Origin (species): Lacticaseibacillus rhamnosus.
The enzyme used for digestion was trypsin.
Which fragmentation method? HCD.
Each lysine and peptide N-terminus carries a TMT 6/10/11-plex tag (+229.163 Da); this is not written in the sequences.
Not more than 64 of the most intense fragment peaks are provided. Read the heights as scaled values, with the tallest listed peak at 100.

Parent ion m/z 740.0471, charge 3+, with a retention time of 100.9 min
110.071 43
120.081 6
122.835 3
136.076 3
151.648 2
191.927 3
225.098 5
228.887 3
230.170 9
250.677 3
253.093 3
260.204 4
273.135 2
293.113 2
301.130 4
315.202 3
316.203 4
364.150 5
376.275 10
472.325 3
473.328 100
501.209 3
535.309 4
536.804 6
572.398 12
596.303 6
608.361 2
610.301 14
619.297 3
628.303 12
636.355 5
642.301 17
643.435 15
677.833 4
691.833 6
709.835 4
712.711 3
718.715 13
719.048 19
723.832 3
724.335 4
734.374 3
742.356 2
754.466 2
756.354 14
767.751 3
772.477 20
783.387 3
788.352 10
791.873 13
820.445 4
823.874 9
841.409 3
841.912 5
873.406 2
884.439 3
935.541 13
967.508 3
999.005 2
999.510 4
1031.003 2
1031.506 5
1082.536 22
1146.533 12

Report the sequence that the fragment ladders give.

The precursor ion at m/z 740.0471 carries charge 3+, so its neutral mass is 2217.119 Da.

y ions read from the C-terminal end; the starting point is water plus a proton (19.018):
y1 376.275: +357.257 = K(+229.16)
y2 473.328: +97.053 = P
y3 572.398: +99.070 = V
y4 643.435: +71.037 = A
y5 772.477: +129.042 = E
y6 935.541: +163.064 = Y
Remaining mass between the last y ion and MH+: 1282.59 = a gap (residues unknown)

b ions: N-terminus first, starting mass one proton (1.007):
b 535.309: +534.302 = a gap (residues unknown)
b 636.355: +101.046 = T
b 783.387: +147.032 = M(+15.99)
b 884.439: +101.052 = T
b 1031.506: +147.067 = F
b 1146.533: +115.027 = D

The complement of y 935.541 lies 137.06 from b 1146.533: H

Together the steps give <gap 534.302>TM(ox)TFDHYEAVPK, with each open stretch written as its mass.

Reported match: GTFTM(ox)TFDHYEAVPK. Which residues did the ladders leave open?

The gap of 534.302 is (tmt)-GTF, calculated 534.300.
Total: 2217.118 Da calculated, 2217.119 Da from the precursor.

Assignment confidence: almost certain, 99%
Peak assignments: 110.071 immonium H, 120.081 immonium F, 136.076 immonium Y, 225.098 internal DH-CO, 230.170 cleaved tag, 253.093 internal DH, 273.135 internal HY-CO, 293.113 internal YE, 301.130 internal HY, 364.150 internal TFD, 376.275 y1, 473.328 y2, 501.209 internal TFDH, 535.309 b3, 536.804 y7++, 572.398 y3, 608.361 a4, 636.355 b4, 642.301 b9++, 643.435 y4, 718.715 prec-CH4SO+++, 719.048 prec-CH4SO+++ 13C, 723.832 b10++, 724.335 b10++ 13C, 734.374 prec-NH3+++, 754.466 y5-H2O, 772.477 y5, 783.387 b5, 788.352 b11++, 820.445 b6-CH4SO, 823.874 b12++, 873.406 b13++, 884.439 b6, 935.541 y6, 967.508 b7-CH4SO, 1031.506 b7, 1082.536 b8-CH4SO, 1146.533 b8